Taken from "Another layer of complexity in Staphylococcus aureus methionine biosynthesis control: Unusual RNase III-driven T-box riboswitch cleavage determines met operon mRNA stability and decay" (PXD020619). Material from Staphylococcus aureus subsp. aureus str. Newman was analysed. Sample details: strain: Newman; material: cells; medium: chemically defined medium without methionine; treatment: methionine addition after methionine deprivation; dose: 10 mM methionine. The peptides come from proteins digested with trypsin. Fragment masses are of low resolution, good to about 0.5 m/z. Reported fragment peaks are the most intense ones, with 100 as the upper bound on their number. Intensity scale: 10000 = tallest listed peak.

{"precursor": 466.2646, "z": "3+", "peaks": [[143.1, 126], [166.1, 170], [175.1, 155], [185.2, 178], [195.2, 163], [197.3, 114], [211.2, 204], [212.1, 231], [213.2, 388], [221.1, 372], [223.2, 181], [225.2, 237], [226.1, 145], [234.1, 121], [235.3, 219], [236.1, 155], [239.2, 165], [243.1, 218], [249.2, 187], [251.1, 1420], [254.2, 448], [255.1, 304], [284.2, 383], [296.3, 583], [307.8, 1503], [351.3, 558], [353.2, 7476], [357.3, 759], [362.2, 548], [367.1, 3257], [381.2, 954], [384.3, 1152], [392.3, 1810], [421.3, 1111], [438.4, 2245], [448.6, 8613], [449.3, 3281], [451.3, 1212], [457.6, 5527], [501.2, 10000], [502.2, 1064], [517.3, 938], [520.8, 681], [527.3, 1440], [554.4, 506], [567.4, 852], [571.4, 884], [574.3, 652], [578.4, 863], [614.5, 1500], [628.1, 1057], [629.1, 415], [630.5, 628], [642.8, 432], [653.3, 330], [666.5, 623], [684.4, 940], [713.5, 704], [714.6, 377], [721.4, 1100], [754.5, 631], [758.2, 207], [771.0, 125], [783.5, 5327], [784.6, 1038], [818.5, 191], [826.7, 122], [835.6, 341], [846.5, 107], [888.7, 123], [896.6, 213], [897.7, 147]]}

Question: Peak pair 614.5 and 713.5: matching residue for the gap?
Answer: Observed 99.0, residue mass 99.1, matched to valine (V).

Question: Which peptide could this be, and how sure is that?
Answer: AAVDTLIVIPNDR [0.99]

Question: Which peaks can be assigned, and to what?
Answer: 501.2: y4; 448.6: b9^2; 783.5: b8; 392.3: b8^2; 307.8: y5^2; 614.5: y5; 251.1: y4^2; 502.2: y4+i; 628.1: y11^2; 784.6: b8+i; 684.4: b7; 571.4: b6; 578.4: y10^2; 713.5: y6; 520.8: y9^2; 554.4: b11^2; 714.6: y6+i; 896.6: b9; 897.7: b9+i; 143.1: b2

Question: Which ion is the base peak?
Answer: m/z 501.2 corresponds to y4, i.e. the last 4 residues (PNDR), charge 1+.

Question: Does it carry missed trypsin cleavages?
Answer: Missed cleavages: none.